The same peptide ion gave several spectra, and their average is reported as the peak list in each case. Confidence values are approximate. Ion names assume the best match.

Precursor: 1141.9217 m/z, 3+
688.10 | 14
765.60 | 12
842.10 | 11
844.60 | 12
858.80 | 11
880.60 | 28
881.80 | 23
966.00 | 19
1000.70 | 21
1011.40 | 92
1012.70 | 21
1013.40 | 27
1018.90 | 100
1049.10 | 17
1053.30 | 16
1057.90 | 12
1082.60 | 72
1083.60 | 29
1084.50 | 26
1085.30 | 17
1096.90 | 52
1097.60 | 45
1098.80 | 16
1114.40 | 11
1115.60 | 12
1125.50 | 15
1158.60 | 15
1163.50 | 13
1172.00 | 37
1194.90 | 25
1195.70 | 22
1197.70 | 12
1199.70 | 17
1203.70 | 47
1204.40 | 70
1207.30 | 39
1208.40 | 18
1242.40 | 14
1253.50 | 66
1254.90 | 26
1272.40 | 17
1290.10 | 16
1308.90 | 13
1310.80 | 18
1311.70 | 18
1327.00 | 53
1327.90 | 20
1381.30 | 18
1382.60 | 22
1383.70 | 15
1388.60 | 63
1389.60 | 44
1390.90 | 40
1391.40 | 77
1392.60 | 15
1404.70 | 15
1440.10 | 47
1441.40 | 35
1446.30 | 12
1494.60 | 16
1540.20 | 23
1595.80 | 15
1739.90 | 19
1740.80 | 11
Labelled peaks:
y7	765.60
y8	880.60
y9	1011.40
y10	1082.60
y12	1310.80
y14	1494.60
y19++	1018.90
y20++	1096.90
y22++	1203.70
y23++	1253.50
y24++	1327.00
y25++	1390.90
y26++	1440.10
b12	1388.60
b19++	1057.90
b21++	1172.00
b22++	1207.30
b29++	1595.80
y10 M+1	1083.60
y12 M+1	1311.70
b12 M+1	1389.60
ID: VDDNTVQFVLTRPEAPFLADLAMDFASILSK
P(correct): 0.99
Molecular formula: C155H243N37O48S; Bonds covered: 14 of 30; Protein match: Dipeptide-binding protein (dppA, P23847)

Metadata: The biological material was derived from Escherichia coli. Frag. method: CID. The fragment scans are low resolution (about ±0.5 m/z).